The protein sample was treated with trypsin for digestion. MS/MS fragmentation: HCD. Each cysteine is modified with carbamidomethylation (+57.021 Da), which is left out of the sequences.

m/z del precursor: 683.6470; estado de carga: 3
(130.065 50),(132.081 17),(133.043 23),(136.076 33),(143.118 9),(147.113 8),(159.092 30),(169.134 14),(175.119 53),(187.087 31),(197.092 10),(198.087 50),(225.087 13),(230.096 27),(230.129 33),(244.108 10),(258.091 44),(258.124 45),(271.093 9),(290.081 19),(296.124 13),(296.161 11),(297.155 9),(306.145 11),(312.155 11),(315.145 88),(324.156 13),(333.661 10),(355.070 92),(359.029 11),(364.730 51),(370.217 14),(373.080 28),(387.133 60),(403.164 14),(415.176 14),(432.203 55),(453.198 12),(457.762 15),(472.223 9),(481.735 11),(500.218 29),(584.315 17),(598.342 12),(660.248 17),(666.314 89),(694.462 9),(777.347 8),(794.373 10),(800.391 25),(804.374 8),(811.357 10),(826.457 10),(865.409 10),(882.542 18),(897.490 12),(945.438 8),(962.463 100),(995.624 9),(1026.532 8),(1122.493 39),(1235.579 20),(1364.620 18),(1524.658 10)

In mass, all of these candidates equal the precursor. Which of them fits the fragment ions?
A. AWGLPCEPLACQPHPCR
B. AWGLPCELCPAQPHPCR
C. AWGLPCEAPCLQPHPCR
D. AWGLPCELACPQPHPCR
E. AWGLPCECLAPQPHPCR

Answer: B
The number of matched b and y ions is 11 for A, 15 for B, 11 for C, 12 for D and 13 for E.

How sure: firm
Matched peaks: C(cam) immonium (133.04), W immonium (159.09), y1 (175.12), internal PC-CO (230.10), a2 (230.13), internal WG (244.11), internal PC (258.09), b2 (258.12), internal CE (290.08), internal PAQ (297.16), b3 (315.15), y5^2 (333.66), internal PCE (387.13), internal CEL (403.16), y3-NH3 (415.18), y3 (432.20), y8^2 (481.74), internal LPCE (500.22), internal PCELC (660.25), y5 (666.31), y6-NH3 (777.35), y6 (794.37), y13^2 (811.36), y7 (865.41), y8-NH3 (945.44), y8 (962.46), y9 (1122.49), y10 (1235.58), y11 (1364.62), y12 (1524.66)